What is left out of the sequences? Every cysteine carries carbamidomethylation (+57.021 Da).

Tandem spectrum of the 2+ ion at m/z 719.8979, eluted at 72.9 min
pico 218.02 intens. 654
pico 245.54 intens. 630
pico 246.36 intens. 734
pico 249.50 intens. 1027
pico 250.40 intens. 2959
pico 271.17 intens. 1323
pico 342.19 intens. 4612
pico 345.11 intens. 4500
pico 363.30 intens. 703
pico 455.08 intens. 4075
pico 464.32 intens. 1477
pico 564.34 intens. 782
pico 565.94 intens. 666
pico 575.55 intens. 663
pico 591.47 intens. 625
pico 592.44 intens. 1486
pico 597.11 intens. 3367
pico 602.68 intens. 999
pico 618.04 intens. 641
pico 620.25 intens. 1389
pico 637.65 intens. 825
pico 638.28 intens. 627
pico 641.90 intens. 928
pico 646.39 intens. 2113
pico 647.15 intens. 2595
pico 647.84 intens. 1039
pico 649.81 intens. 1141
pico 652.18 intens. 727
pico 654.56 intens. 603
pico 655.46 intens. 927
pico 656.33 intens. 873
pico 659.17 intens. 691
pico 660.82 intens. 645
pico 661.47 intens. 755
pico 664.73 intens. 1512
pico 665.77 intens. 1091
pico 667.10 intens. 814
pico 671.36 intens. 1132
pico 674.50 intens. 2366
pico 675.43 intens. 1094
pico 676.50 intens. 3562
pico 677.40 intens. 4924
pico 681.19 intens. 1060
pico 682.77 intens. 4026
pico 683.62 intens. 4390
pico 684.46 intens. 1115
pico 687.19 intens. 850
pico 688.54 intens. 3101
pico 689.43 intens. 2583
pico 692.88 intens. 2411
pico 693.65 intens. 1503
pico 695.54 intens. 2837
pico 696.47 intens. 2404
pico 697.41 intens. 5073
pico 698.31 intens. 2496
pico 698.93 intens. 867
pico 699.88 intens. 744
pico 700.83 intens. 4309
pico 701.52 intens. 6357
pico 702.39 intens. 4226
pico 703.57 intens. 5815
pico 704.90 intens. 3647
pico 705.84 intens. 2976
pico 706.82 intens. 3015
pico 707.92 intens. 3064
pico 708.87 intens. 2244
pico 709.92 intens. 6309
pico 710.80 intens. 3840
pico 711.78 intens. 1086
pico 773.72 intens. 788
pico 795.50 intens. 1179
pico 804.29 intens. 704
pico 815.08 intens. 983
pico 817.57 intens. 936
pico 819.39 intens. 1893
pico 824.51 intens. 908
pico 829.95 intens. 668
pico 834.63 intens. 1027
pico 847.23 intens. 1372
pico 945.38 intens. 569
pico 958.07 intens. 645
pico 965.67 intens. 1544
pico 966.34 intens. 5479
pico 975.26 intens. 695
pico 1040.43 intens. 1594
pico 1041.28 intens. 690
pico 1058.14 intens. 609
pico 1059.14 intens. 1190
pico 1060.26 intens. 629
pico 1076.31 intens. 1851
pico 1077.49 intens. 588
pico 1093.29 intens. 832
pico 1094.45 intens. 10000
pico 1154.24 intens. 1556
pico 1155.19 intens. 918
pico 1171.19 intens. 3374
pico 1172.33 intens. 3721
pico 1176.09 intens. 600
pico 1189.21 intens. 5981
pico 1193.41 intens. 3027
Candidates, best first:
1. NMVQFNLQTLPK[+6.0201] 99%
PTMs: a heavy SILAC label on K12; Elemental formula: C58[13C]6H105N17O18S; Calculated mass: 1437.7745 Da; Intensity explained: 23%; Cleavages seen: 8 of 11; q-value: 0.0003; From protein: Eukaryotic translation initiation factor 3 subunit D (Eif3d, O70194); Residues: 113-124; Observed mass: 1437.781 Da; Order not shown by the fragments: N1-M2, N6-L7, P11-K12
What each peak is:
a2	218.02
b3 or y3-H2O	345.11
y3	363.30
b4-H2O	455.08
y4	464.32
y10++	597.11
b5	620.25
y7	819.39
b7	847.23
y8	966.34
b8	975.26
b9	1076.31
y9	1094.45
b10	1189.21
y10	1193.41

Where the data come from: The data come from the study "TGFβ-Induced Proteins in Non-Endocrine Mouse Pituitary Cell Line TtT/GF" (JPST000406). Taxonomy: Mus musculus. Recorded for this sample: strain: TtT/GF; material: cultured cells; silac mix: vehicle (light) and SB431542 TGFβ receptor I inhibitor (heavy); fraction: fraction 18. Proteins were subjected to digestion with trypsin. Instrument = LTQ Orbitrap. MS2 resolution: low (0.5 m/z tolerance).